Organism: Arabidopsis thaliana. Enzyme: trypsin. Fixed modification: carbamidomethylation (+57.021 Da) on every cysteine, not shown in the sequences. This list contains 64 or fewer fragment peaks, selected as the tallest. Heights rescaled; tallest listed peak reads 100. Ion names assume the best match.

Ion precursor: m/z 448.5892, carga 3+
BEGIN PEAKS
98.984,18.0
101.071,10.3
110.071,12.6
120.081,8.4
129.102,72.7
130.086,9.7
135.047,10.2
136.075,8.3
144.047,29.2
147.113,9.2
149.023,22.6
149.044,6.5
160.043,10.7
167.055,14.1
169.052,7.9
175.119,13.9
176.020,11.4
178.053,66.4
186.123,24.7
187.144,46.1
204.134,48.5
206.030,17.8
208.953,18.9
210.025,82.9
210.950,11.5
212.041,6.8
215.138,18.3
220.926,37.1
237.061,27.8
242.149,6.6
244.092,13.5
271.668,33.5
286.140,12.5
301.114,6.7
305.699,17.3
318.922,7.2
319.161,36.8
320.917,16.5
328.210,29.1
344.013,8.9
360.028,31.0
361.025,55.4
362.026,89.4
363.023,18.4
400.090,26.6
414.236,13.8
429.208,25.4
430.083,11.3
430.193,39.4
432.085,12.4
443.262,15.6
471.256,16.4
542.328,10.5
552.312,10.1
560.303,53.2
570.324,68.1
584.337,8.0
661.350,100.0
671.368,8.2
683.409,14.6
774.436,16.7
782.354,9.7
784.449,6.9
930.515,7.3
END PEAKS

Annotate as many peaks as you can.
147.113 = y1 +K, 204.134 = y2 +G, 319.161 = y3 +D, 560.303 = y5 +IQ, 661.350 = y6 +T, 774.436 = y7 +I, 414.236 = b4, 471.256 = b5 +G, 570.324 = b6 +V, 683.409 = b7 +I, 784.449 = b8 +T, 130.086 = y1-NH3, 186.123 = y2-H2O, 429.208 = y4-H2O, 430.193 = y4-NH3, 552.312 = b6-H2O, 129.102 = a2, 443.262 = a5, 542.328 = a6, 286.140 = int(EGV), 301.114 = int(QDG), 101.071 = imm. Q

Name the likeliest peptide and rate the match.
1) VGKEGVITIQDGK 99%

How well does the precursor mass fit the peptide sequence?
Theory gives m/z 448.5892; the error is then +0.1 ppm.

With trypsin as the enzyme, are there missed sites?
1, on the C-terminal side of K3.

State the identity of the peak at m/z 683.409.
The ion b7 accounts for m/z 683.409: the first 7 residues (VGKEGVI), charge 1+.